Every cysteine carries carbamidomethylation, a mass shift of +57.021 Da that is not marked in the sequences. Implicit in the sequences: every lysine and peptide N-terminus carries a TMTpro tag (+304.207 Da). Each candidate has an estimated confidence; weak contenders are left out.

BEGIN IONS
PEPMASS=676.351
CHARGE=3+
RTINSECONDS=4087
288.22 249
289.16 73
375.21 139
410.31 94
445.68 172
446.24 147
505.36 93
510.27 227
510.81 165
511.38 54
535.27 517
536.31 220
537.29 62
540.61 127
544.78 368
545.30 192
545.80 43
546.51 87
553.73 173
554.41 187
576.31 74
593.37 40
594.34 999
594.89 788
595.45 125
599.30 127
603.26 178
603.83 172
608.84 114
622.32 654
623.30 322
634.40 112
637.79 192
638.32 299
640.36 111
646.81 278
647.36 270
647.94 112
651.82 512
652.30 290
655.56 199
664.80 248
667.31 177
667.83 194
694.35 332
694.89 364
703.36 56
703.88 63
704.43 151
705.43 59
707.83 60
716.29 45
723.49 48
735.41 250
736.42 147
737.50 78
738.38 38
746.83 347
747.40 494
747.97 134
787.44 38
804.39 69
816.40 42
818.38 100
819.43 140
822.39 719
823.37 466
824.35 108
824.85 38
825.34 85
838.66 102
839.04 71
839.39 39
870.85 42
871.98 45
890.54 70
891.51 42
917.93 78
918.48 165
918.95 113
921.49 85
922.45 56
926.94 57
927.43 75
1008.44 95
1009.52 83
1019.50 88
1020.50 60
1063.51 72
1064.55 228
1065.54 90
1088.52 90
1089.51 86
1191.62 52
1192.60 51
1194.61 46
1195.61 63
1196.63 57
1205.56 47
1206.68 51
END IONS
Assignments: y2 +LR 288.22, y3 +S 375.21, y4 +C 535.27, y5 +S 622.32, y6 +L 735.41, y7 +S 822.39, y8 +V 921.49, y9 +S 1008.44, b2 +TV 505.36, b3 +A 576.31, b4 +Q 704.43, b5 +D 819.43, b6 +A 890.54, b7 +E 1019.50, b8 2+ +S 553.73, b9 +V 1205.56, b9 2+ 603.26, b10 2+ +S 646.81, b11 2+ +L 703.36, b12 2+ +S 746.83, b15 2+ +CSL 926.94, y7-H2O 804.39, y11-NH3 1191.62, b8-H2O 2+ 544.78, b9-H2O 2+ 594.34, b11-H2O 2+ 694.35, y4 isotope 536.31, y5 isotope 623.30, b4 isotope 705.43, y6 isotope 736.42, y7 isotope 823.37, b6 isotope 891.51, y8 isotope 922.45, b7 isotope 1020.50
Proposed peptides:
- TVAQDAESVSLSCSLR | 99%
Formula: C77[13C]7H144N22[15N]2O31S
Calculated monoisotopic mass: 2026.0326 Da
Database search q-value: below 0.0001
Species: Streptomyces formicae
Neutral mass: 2026.031 Da
Order not shown by the fragments: T1-V2

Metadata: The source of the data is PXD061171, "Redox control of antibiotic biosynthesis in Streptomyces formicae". Sample: Streptomyces formicae. The sample: material: whole-cell biomass; medium: SFM agar; time: 5 days growth. Cleavage enzyme: trypsin. MS2 spectra: CID, acquired on Orbitrap Eclipse. Expect fragment mass errors of up to 0.5 m/z.